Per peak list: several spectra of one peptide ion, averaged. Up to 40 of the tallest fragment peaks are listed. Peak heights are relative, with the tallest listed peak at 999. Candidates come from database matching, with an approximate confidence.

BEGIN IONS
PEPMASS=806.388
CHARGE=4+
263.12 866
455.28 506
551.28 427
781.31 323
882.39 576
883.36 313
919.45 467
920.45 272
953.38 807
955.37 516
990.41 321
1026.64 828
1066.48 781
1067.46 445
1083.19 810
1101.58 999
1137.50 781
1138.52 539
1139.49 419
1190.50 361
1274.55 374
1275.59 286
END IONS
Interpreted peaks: 551.28: y4+ | 781.31: y6+ +DD | 882.39: y7+ +T | 953.38: y8+ +A | 1066.48: y9+ +L | 1137.50: y10+ +A | 1274.55: y11+ +H | 1026.64: y18++ | 1083.19: y19++ +L | 955.37: y25+++ | 263.12: b2+ +YV | 883.36: y7+ isotope | 1067.46: y9+ isotope | 1138.52: y10+ isotope | 1275.59: y11+ isotope
Putative peptide: YVPETLM[Oxidation]HALTELESAFHALATDDEFQK
P(correct): 90%
Monoisotopic mass: 3221.5227 Da | Source protein: Tryptophan synthase beta chain 2, chloroplastic (TSB2, P43284) | Organism: Zea mays | Order taken from the database: Y1-V2, E4-A9, T11-F17, E25-K28

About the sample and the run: Sample source (organism): Zea mays. Dissociation method: HCD. Fragment tolerance: 0.5 m/z.